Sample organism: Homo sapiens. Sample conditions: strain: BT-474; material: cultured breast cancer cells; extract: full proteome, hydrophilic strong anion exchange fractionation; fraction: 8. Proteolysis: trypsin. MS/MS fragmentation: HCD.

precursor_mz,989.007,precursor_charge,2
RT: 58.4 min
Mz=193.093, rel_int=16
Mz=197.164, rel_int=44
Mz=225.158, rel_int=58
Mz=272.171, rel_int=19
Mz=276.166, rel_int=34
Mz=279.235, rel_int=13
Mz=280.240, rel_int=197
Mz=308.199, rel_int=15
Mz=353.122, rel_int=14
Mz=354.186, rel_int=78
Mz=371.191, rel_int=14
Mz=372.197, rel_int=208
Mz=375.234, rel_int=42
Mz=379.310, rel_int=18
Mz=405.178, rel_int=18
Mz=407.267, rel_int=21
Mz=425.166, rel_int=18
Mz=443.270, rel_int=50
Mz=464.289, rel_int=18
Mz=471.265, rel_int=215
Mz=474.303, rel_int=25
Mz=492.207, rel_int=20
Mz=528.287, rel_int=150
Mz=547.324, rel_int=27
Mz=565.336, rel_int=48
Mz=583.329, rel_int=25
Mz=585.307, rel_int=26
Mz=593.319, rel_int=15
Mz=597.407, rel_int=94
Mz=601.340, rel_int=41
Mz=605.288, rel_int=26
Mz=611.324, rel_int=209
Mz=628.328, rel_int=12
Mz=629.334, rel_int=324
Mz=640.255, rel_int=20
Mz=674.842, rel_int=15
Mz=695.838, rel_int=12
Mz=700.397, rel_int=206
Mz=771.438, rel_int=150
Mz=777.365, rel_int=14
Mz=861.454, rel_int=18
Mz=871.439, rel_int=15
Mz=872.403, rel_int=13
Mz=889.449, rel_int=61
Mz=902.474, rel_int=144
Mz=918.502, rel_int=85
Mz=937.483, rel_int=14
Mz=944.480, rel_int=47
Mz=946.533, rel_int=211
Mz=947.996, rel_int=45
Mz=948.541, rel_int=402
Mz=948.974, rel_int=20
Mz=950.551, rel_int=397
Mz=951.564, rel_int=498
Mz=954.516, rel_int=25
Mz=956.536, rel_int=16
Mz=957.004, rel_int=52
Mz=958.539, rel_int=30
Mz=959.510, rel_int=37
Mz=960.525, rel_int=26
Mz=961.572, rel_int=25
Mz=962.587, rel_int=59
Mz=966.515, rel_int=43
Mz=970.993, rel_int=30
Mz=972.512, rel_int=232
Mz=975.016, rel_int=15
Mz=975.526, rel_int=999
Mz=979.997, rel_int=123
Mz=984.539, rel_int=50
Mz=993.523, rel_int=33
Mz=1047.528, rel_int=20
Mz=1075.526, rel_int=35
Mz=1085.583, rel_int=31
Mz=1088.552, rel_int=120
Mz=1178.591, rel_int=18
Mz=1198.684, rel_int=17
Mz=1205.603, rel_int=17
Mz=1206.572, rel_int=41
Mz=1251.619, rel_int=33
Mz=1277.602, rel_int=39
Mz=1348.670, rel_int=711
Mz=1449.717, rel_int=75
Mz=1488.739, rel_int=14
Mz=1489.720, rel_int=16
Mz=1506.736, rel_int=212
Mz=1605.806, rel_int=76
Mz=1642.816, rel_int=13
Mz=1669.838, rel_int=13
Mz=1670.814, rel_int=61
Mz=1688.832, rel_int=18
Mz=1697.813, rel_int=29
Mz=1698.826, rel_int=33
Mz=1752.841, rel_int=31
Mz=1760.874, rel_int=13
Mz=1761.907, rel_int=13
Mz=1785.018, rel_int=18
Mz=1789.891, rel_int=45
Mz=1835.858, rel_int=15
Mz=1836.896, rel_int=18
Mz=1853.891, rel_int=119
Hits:
1. K[Carbamyl]SLVGTPYWMAPEVISR - about even, 60%
2. [Carbamyl]-KSLVGTPYWMAPEVISR - less likely, 30%
The peaks do not settle the modification site.
Precursor neutral mass: 1975.999 Da
Interpreted peaks for the first candidate: 375.234 [y3]; 474.303 [y4]; 674.842 [y11²⁺]; 700.397 [y6]; 771.438 [y7]; 902.474 [y8]; 1088.552 [y9]; 1251.619 [y10]; 1348.670 [y11]; 1449.717 [y12]; 1488.739 [y13-H2O]; 1489.720 [y13-NH3]; 1506.736 [y13]; 1605.806 [y14]